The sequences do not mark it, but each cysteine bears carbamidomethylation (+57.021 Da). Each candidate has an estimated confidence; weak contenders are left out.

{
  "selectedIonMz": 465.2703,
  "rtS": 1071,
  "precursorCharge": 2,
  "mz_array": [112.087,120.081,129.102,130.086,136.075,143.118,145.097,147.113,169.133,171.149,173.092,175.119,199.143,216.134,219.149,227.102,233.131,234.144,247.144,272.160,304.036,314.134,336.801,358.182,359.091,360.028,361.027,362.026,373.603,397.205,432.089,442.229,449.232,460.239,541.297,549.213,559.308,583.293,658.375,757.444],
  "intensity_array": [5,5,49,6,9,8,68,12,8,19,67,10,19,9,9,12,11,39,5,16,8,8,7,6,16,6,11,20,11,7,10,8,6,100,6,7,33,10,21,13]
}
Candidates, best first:
- TAVVVPESK, secure, 99%
Modified residues: none; Precursor mass error: +3.3 ppm; Matched intensity: 72%; Precursor neutral mass: 928.526 Da
Peaks accounted for:
y4 460.239
a2 145.097
b2 173.092
y1-H2O 129.102
y2 234.144
y5 559.308
y6 658.375
internal VV-CO 171.149
internal VV 199.143
b3 272.160
y7 757.444
internal PE 227.102
y1 147.113
y2-H2O 216.134
internal PES 314.134
y4-H2O 442.229
y5-H2O 541.297
y1-NH3 130.086

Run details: The proteins were cleaved with trypsin. Acquisition: HCD on Q Exactive.